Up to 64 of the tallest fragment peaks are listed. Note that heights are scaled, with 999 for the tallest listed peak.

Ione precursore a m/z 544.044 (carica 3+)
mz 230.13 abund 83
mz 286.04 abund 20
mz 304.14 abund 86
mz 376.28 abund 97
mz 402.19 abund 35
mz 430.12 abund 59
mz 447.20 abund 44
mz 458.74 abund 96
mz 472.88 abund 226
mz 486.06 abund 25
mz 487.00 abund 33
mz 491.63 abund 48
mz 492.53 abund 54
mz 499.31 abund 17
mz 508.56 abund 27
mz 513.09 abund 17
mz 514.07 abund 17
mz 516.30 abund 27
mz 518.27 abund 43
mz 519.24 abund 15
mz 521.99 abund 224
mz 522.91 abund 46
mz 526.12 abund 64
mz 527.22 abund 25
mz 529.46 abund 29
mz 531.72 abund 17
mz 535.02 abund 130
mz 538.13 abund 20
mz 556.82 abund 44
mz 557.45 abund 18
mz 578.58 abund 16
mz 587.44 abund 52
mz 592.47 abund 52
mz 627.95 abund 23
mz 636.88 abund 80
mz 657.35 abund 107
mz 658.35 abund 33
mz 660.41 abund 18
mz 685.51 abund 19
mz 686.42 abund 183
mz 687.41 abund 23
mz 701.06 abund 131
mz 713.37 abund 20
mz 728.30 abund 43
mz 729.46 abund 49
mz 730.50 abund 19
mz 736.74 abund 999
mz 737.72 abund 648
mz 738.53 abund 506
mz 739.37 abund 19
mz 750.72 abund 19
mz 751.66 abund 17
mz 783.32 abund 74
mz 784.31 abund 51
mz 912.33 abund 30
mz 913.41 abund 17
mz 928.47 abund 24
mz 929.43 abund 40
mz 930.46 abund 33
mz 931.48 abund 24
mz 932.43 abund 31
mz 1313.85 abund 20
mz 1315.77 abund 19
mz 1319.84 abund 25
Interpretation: [TMT6plex]-K[TMT6plex]K[TMT6plex]PAAAK[TMT6plex]
ID confidence: highly likely, 95%
Also possible: none close
Modified residues: a TMT 6/10/11-plex tag on the N-terminus, a TMT 6/10/11-plex tag on K1, a TMT 6/10/11-plex tag on K2 and a TMT 6/10/11-plex tag on K7; Elemental formula: C64[13C]16H140N14[15N]4O16; Theoretical neutral mass: 1629.1113 Da; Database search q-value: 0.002; Protein's organism: Mus musculus; Observed mass: 1629.110 Da; Order taken from the database: P3-A4
Annotated peaks:
y1	376.28
y2	447.20
y3	518.27
y5	686.42
b1	587.44
b2++	472.88
b4++	556.82
b5++	592.47
b6++	627.95
y3 13C	519.24
y5 13C	687.41

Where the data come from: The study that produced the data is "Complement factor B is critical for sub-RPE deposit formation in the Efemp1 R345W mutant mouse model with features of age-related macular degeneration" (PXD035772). The sample was obtained from Mus musculus. Proteins were digested with trypsin. Note that the data were acquired on Orbitrap Fusion Lumos with CID fragmentation. Fragments were measured at unit resolution, so match them within 0.5 m/z.